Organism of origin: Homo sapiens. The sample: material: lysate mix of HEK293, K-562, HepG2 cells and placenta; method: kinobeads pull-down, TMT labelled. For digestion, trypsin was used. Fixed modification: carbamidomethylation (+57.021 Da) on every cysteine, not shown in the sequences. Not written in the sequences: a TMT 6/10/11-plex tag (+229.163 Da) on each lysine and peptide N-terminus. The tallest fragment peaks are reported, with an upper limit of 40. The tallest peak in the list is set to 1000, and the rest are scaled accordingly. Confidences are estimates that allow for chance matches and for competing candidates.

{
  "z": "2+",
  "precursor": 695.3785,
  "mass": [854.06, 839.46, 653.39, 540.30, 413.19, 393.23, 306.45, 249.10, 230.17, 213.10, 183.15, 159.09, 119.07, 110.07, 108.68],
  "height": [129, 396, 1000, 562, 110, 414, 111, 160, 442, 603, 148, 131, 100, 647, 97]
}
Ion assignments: 213.10 y2, 393.23 b1, 540.30 b2, 653.39 b3, 839.46 b4, 110.07 immonium H, 159.09 immonium W, 230.17 tag ion
Top candidate: YFLWPLQHG 0.99
Elemental formula: C67[13C]4H97N14[15N]O14
Calculated mass: 1388.7444 Da
Error: -1.4 ppm
Explained intensity: 83%
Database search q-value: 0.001
From protein: Ribosyldihydronicotinamide dehydrogenase [quinone] (NQO2, P16083)
Species: Homo sapiens
Measured neutral mass: 1388.742 Da
Order taken from the database: P5-Q7, H8-G9